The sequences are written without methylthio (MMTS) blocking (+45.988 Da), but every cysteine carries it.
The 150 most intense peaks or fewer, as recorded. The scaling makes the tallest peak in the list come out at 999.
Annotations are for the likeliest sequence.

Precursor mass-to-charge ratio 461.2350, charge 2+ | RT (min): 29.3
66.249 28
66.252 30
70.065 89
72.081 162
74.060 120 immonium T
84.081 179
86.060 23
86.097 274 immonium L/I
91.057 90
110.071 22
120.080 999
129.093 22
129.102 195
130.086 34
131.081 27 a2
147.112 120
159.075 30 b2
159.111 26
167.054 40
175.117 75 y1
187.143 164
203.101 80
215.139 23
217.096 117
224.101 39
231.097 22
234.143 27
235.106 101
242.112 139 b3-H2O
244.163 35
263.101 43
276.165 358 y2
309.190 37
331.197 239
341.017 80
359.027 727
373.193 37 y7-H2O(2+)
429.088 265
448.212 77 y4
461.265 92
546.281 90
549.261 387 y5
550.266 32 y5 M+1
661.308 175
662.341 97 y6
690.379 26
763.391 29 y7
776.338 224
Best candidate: GTTITGDTR
Assignment confidence: 99%
Modified residues: none; Formula: C36H64N12O16; Precursor mass error: -1.0 ppm; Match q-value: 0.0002; Protein match: N-terminal acetyltransferase B complex subunit MDM20 (MDM20, Q12387); Taxon: Saccharomyces cerevisiae
Likely co-fragmented peptide: FDDTNPSK (2+, m/z 462.21): y1 147.112, y2 234.143, b2 263.101, y3 331.197, y5 546.281, y6 661.308, y7 776.338

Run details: Species: Saccharomyces cerevisiae. Recorded for this sample: material: whole cell lysate, affinity pulldown eluate; medium: YPD; time: mid-exponential phase. Enzymatic digestion was performed using trypsin. The measurements were made on Q Exactive.